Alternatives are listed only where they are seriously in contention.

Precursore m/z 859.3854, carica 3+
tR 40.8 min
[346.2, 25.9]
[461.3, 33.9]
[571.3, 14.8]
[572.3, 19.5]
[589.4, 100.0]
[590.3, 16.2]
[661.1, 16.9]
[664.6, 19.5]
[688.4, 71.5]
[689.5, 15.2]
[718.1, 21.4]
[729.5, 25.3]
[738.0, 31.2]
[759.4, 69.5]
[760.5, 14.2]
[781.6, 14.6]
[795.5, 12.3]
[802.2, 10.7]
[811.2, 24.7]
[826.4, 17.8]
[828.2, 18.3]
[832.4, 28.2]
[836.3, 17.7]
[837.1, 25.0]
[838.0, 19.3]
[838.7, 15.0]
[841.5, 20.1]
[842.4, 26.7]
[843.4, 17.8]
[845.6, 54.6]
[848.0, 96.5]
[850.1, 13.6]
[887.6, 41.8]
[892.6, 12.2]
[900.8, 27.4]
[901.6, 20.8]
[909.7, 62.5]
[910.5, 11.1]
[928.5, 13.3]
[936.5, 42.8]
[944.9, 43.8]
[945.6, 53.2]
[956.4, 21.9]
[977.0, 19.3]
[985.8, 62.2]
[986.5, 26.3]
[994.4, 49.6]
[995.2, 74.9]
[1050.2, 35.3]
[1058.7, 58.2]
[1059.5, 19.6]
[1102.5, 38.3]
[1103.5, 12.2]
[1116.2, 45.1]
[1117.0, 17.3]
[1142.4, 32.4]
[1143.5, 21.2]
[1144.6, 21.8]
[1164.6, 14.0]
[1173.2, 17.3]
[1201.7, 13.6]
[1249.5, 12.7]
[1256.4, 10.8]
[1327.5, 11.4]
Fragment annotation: 346.2 = y4; 461.3 = y5; 571.3 = y6-H2O; 589.4 = y6; 590.3 = y6 isotope; 661.1 = y13²⁺; 664.6 = b12²⁺; 688.4 = y7; 689.5 = y7 isotope; 718.1 = y14²⁺; 738.0 = b13²⁺; 759.4 = y8; 760.5 = y8 isotope; 781.6 = b14²⁺; 811.2 = y15²⁺; 826.4 = b8-NH3; 845.6 = b15²⁺; 887.6 = y9; 909.7 = b16²⁺; 928.5 = a9; 944.9 = b17²⁺; 956.4 = b9; 994.4 = b18²⁺; 1058.7 = b19²⁺; 1102.5 = y11; 1103.5 = y11 isotope; 1116.2 = b20²⁺; 1142.4 = b10; 1143.5 = b10 isotope; 1144.6 = b21²⁺; 1173.2 = b22²⁺; 1201.7 = b23²⁺; 1249.5 = y12; 1327.5 = b12
Putative peptide: YGNAAHNDLWNAM[Oxidation]SQQAVQDGGGR (99%)
PTMs: oxidation on M13
Formula: C106H158N36O38S
Theoretical neutral mass: 2575.1258 Da
Error: +3.3 ppm
Intensity explained: 57%
Backbone bonds with an ion: 15 of 23
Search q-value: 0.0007
Neutral mass: 2575.134 Da

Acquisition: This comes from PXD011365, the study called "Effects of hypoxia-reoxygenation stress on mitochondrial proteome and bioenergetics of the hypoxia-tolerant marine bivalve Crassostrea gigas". In terms of species, the sample is from Magallana gigas. Sample conditions: material: gill mitochondria. The digestion used trypsin. Precursors were fragmented using CID. Low-resolution MS/MS; allow 0.5 m/z on fragment masses.